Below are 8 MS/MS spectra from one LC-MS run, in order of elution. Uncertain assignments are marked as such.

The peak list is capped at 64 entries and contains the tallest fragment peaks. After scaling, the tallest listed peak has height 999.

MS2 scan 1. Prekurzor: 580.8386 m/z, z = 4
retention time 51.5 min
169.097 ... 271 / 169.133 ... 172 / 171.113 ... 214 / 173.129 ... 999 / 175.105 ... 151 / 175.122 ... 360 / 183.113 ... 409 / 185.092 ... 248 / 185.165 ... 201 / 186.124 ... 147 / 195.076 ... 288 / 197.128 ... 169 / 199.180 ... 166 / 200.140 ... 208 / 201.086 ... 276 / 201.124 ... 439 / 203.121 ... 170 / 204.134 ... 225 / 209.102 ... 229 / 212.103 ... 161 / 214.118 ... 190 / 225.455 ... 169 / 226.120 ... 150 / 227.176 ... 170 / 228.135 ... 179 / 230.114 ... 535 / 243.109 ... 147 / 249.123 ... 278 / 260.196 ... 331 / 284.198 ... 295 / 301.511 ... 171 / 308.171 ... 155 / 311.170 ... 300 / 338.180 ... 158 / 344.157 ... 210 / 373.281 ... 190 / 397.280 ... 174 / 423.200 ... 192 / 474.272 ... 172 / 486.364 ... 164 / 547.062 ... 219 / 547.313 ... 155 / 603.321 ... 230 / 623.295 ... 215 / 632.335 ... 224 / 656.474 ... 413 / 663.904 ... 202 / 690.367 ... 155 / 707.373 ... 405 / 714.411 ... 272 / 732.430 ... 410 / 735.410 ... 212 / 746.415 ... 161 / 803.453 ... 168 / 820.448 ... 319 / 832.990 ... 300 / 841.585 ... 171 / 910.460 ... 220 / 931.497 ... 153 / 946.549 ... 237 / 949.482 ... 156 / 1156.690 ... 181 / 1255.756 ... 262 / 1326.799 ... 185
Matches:
1. VTTQNLTVHAVDAEK(+57.02)GLLLIK	75%
Identified fragments:
- 173.129: a2
- 201.124: b2
- 656.474: y6
- 732.430: y13 2+
- 183.113: b2-H2O
- 260.196: y2
- 284.198: internal-GLL
- 1255.756: y11
- 344.157: internal-TQN
- 663.904: y12 2+
- 423.200: internal-HAVD
- 373.281: y3
- 1326.799: y12
- 1156.690: y10
- 397.280: internal-GLLL
- 841.585: y7
- 486.364: y4
- 338.180: internal-TVH
- 308.171: internal-VHA

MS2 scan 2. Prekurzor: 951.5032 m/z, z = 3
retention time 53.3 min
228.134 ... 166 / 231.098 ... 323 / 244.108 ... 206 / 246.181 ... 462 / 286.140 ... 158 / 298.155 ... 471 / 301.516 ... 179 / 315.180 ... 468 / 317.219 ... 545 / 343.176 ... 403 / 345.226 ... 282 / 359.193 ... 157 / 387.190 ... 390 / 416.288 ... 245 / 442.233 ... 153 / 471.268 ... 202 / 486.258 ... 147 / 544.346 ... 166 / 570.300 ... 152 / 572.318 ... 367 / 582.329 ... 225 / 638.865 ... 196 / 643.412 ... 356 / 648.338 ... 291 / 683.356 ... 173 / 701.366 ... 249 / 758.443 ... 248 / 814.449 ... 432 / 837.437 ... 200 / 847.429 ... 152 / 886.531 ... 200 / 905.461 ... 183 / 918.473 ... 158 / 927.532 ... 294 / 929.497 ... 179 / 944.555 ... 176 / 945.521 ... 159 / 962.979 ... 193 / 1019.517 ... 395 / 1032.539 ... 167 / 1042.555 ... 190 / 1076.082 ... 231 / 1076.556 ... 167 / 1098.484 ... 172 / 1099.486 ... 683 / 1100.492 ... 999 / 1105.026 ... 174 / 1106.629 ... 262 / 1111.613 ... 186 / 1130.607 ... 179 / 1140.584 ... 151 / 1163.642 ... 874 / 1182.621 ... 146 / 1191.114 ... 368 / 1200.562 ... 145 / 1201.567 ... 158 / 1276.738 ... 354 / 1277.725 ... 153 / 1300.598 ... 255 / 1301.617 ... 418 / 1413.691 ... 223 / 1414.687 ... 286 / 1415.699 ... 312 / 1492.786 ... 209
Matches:
1. VGWKTEIIDSTESELGGYKDVQVAVK at M+1	99%
Order not shown by the fragments: V1-W3, S10-E12, S13-E14, G17-Y18, V25-K26
Identified fragments:
- 1163.642: y11
- 317.219: y3
- 315.180: a3
- 246.181: y2
- 814.449: b7
- 343.176: b3
- 1019.517: y19 2+
- 387.190: internal-SELG
- 1191.114: y22 2+
- 572.318: b5
- 643.412: y6
- 1276.738: y12
- 231.098: internal-TE
- 927.532: b8
- 1106.629: y10
- 701.366: b6
- 758.443: y7
- 416.288: y4
- 1076.082: y20 2+
- 582.329: y11 2+
- 1492.786: y14
- 244.108: internal-GW
- 471.268: b4
- 886.531: y8
- 638.865: y12 2+
- 962.979: y18 2+
- 1042.555: b9
- 905.461: y17 2+
- 1105.026: b20 2+
- 683.356: b6-H2O
- 228.134: internal-VQ
- 544.346: y5
- 359.193: internal-KTE
- 442.233: internal-DVQV
- 1140.584: y21 2+

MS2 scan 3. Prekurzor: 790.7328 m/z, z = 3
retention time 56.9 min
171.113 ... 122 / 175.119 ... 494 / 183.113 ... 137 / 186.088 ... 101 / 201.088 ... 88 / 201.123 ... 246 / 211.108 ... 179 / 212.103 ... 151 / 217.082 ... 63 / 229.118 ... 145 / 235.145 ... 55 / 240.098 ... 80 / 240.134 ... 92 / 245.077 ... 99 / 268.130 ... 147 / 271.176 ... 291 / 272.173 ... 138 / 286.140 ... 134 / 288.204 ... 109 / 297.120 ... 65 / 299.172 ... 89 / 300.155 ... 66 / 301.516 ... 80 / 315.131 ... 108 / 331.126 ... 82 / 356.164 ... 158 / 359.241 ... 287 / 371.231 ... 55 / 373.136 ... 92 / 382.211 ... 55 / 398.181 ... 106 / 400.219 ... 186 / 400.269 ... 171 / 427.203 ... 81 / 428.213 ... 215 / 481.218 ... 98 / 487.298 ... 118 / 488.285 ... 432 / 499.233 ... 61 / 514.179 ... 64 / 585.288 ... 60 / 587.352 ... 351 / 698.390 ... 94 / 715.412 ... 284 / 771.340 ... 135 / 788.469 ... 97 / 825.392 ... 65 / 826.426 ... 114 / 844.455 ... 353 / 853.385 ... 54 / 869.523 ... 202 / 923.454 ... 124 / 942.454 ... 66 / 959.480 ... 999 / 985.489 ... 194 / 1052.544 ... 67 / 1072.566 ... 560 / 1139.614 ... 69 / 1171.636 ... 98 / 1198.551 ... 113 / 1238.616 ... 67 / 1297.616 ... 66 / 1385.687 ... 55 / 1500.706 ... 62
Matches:
1. EVGLPTSLADFADKGTYDAQ(+0.98)LR at M+2	80%
Identified fragments:
- 175.119: y1
- 488.285: y4
- 271.176: y2-NH3
- 201.123: a2
- 985.489: y18 2+
- 400.219: y3-NH3
- 211.108: b2-H2O
- 268.130: b3-H2O
- 229.118: b2
- 286.140: b3
- 288.204: y2
- 1238.616: y11
- 1052.544: y9
- 300.155: internal-LAD
- 1500.706: y13
- 585.288: y5-H2O
- 1385.687: y12

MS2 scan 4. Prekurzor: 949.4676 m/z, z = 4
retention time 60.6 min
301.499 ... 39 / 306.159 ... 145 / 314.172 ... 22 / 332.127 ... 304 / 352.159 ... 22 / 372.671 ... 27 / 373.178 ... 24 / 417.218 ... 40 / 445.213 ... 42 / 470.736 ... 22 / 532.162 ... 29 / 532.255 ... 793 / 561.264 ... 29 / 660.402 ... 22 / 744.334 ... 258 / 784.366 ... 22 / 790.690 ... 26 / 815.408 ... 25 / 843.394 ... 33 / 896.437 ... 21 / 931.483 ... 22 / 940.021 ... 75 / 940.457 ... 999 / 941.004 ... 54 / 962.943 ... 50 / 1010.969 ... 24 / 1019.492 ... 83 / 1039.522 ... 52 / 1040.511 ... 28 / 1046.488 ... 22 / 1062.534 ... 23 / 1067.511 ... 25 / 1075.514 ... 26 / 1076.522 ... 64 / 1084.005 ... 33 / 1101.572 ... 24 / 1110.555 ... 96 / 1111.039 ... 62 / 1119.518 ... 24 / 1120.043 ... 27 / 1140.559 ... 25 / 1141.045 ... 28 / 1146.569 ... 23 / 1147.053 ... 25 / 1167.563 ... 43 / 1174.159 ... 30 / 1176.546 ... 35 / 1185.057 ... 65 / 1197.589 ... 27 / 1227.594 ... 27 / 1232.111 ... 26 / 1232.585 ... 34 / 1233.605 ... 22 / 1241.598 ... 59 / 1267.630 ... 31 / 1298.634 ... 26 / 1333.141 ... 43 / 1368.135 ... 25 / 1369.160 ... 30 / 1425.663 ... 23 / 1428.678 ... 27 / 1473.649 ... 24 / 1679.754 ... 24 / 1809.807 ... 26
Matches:
1. MAEIGTDVQIYDHPTHPYTQALLSAVPVPDPEMR at M+3	80%
2. MAEIGTDVQ(+0.98)IYDHPTHPYTQALLSAVPVPDPEMR at M+2	5%
3. MAEIGTDVQIYDHPTHPYTQ(+0.98)ALLSAVPVPDPEMR at M+2	5%
Identified fragments (best match):
- 940.457: y8
- 532.255: y4
- 332.127: b3
- 744.334: y6
- 306.159: y2
- 1110.555: y10
- 1185.057: b21 2+
- 1241.598: b22 2+
- 1039.522: y9
- 1333.141: b24-NH3 2+
- 445.213: b4
- 417.218: a4
- 1176.546: b21-NH3 2+
- 1232.585: b22-H2O 2+
- 843.394: y7
- 561.264: internal-PYTQA
- 1040.511: b10-H2O
- 372.671: y6 2+
- 1197.589: y11
- 1368.135: b25-H2O 2+
- 1473.649: b13
- 314.172: internal-AEI
- 470.736: y8 2+

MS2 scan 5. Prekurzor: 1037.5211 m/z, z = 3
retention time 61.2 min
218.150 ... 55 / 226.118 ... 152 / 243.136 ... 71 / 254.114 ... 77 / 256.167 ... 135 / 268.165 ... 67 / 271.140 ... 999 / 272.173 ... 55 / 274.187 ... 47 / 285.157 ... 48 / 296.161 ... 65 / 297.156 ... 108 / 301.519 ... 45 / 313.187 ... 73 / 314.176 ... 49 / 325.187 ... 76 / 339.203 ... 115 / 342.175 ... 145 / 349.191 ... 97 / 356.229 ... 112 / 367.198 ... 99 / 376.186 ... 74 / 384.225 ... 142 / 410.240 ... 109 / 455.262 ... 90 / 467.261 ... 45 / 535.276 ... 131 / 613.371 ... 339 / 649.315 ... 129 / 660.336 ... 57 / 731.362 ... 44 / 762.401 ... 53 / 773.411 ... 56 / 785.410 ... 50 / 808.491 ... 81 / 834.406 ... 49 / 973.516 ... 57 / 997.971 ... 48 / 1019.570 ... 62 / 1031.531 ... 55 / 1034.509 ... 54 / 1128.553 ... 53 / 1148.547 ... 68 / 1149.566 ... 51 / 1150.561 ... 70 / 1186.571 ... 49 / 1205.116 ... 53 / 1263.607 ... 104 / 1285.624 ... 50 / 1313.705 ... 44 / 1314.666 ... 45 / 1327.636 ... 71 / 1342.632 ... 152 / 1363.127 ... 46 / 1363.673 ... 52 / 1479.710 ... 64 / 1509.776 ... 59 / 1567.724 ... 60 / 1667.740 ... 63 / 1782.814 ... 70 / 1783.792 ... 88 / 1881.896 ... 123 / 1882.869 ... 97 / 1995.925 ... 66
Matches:
1. AQALAGAGVDFLIVDTSHGHNSNALNWMAK at M+2	99%
Order not shown by the fragments: A1-A3, G6-A7, G8-L12, T16-S17, S22-A24, A29-K30
Identified fragments:
- 271.140: b3
- 1342.632: y12
- 384.225: b4
- 256.167: internal-ALA
- 535.276: y4
- 649.315: y5
- 1881.896: y17
- 356.229: a4
- 1263.607: y23 2+
- 367.198: b4-NH3
- 349.191: y3
- 455.262: b5
- 254.114: b3-NH3
- 376.186: internal-DFL
- 313.187: internal-QAL
- 1327.636: y25 2+
- 1782.814: y16
- 1148.547: y10
- 1479.710: y13
- 1667.740: y15
- 218.150: y2
- 1034.509: y9
- 762.401: y6
- 1285.624: y11
- 834.406: y15 2+
- 285.157: internal-GAGV
- 997.971: y18 2+

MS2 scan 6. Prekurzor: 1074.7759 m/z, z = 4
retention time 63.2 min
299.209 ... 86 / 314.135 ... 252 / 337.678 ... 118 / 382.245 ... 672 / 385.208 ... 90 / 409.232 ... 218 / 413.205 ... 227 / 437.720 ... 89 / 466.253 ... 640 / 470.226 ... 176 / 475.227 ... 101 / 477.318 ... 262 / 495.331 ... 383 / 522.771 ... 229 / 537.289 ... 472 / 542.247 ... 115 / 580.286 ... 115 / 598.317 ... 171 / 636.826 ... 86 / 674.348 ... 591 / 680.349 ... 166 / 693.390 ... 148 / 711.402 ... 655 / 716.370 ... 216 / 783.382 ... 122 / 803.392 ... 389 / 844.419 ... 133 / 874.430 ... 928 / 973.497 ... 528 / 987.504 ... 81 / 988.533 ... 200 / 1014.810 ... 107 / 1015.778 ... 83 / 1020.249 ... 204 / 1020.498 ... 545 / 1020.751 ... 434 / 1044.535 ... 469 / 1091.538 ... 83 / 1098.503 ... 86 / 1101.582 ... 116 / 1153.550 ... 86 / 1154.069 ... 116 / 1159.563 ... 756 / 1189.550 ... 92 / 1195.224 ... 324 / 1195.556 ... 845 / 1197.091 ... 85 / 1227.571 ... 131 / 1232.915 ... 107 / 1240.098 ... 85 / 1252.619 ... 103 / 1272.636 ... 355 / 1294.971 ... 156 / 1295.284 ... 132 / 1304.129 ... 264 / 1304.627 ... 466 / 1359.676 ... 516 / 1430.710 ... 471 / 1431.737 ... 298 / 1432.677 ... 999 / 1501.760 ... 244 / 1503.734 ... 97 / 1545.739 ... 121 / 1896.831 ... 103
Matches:
1. TDPVGKLPSELDQLPDRDAEETAEWAASLDAVAEHAGPHR at M+2	98%
Order not shown by the fragments: T1-D2, P8-D12, Q13-E21, T22-E24, P38-R40
Identified fragments:
- 1432.677: b26 2+
- 874.430: y8
- 1195.556: b22-NH3 2+
- 1159.563: y11
- 382.245: internal-PVGK
- 711.402: b7
- 466.253: y4
- 674.348: y6
- 1020.498: y38 4+ isotope
- 973.497: y9
- 1359.676: y13
- 537.289: y5
- 1430.710: y14
- 1044.535: y10
- 1304.627: b24 2+ isotope
- 1020.751: y38 4+ 2nd isotope
- 803.392: y7
- 495.331: internal-PVGKL
- 1272.636: y12
- 1195.224: y33 3+
- 1304.129: b24 2+
- 314.135: b3
- 1501.760: y15
- 522.771: y10 2+
- 413.205: b4
- 409.232: y3
- 1020.249: y38 4+
- 470.226: b5
- 598.317: b6
- 680.349: y13 2+
- 693.390: b7-H2O
- 844.419: y16 2+
- 337.678: y6 2+
- 580.286: y11 2+
- 542.247: internal-PSELD
- 1014.810: y28 3+
- 1232.915: y34 3+
- 385.208: a4
- 437.720: y8 2+
- 1153.550: b21 2+
- 299.209: internal-GKL
- 636.826: y12 2+

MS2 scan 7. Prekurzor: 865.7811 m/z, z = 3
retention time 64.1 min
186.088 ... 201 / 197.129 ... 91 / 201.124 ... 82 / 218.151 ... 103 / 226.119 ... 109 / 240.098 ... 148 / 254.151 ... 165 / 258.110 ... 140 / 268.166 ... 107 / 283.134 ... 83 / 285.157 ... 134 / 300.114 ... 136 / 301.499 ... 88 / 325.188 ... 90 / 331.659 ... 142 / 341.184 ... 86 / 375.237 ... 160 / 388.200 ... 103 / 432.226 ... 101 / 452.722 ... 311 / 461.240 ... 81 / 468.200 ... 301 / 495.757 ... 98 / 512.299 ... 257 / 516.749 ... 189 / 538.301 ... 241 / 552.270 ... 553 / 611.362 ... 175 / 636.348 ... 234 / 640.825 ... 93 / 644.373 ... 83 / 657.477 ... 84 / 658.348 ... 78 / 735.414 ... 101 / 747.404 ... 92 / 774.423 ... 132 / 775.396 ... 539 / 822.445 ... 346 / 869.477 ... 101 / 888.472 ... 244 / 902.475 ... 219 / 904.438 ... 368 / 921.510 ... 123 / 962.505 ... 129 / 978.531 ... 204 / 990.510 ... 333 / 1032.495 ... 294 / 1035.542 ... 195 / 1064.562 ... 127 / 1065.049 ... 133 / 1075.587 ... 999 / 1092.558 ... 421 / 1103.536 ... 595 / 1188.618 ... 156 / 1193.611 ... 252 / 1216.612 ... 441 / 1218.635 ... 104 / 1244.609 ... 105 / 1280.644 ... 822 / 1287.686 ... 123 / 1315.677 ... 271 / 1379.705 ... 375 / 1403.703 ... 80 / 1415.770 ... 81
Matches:
1. C(+39.99)RPAPPLEQALVSTGFNYVHTVR	75%
Identified fragments:
- 1280.644: y11
- 1103.536: b10
- 552.270: b10 2+
- 775.396: b7
- 1216.612: b11
- 1092.558: y9
- 1379.705: y12
- 904.438: b8
- 452.722: b8 2+
- 468.200: b4
- 1032.495: b9
- 1315.677: b12
- 512.299: y4
- 1193.611: y10
- 888.472: y7
- 1035.542: y8
- 516.749: b9 2+
- 611.362: y5
- 375.237: y3
- 1188.618: a11
- 240.098: internal-EQ-H2O
- 331.659: b6 2+
- 258.110: internal-EQ
- 300.114: b2
- 774.423: y6
- 1064.562: y19 2+
- 1287.686: a12
- 388.200: b7 2+
- 640.825: y11 2+
- 747.404: a7
- 283.134: b5 2+
- 201.124: internal-TV
- 658.348: b12 2+

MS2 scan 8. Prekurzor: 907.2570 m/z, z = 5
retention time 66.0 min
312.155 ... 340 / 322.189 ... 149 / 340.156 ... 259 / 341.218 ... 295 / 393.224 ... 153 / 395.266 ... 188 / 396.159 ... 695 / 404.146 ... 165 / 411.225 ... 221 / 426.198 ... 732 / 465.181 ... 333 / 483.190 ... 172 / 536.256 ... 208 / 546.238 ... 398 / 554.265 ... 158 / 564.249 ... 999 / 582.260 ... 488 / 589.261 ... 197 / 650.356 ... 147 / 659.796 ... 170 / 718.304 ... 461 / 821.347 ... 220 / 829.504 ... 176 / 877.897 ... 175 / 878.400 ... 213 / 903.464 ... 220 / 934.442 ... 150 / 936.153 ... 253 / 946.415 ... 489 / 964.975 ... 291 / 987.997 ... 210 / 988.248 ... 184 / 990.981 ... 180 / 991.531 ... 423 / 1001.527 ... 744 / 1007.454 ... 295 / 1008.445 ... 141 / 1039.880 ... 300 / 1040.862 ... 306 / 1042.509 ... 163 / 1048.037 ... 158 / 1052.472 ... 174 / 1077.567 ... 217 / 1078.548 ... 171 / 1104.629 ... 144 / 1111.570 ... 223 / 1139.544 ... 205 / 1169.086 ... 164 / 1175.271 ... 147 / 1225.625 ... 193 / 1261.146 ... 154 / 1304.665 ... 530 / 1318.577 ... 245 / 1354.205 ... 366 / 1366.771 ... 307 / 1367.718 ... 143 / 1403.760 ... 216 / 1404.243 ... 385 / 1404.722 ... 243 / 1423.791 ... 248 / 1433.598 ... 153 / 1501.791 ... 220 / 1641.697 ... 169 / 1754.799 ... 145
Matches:
1. M(+15.99)TFSVPAQEYELDPVVVSALDKLLILHADHEQNC(+57.02)STSTVR at M+3	99%
Order not shown by the fragments: M1-F3, P6-Q8, Y10-E11, P14-V15, K22-L23, H27-A28, H30-E31, Q32-C34, S35-R40
Identified fragments:
- 564.249: b5-H2O
- 1001.527: y27 3+
- 426.198: internal-PAQE
- 396.159: b3
- 1304.665: y23 2+
- 582.260: b5
- 718.304: internal-PAQEYE
- 1354.205: y24 2+
- 312.155: internal-DPV
- 465.181: b4-H2O
- 1039.880: y28 3+
- 1007.454: b9
- 936.153: y25 3+
- 1318.577: y11
- 1111.570: y19 2+
- 411.225: internal-DPVV
- 821.347: y14 2+
- 1501.791: y27 2+
- 1077.567: y29 3+
- 878.400: b8
- 589.261: internal-PAQEY
- 1225.625: y21 2+
- 395.266: internal-PVVV
- 990.981: y17 2+
- 877.897: y15 2+
- 1052.472: y9
- 483.190: b4
- 659.796: y11 2+
- 1641.697: y14
- 1169.086: y20 2+
- 554.265: a5
- 1261.146: y22 2+
- 1433.598: y12
- 934.442: y16 2+
- 322.189: internal-LHA
- 650.356: y6
- 1754.799: y15

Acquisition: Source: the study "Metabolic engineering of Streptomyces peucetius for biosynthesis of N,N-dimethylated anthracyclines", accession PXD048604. The sample was prepared from Streptomyces peucetius subsp. caesius. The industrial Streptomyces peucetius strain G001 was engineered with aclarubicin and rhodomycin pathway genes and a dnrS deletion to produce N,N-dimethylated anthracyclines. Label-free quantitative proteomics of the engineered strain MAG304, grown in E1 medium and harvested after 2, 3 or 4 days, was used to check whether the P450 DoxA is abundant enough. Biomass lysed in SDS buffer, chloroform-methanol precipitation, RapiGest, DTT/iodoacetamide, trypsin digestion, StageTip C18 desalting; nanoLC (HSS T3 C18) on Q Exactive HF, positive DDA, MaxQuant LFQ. The digestion used trypsin. For these measurements the instrument was Q Exactive HF and fragmentation was done by HCD.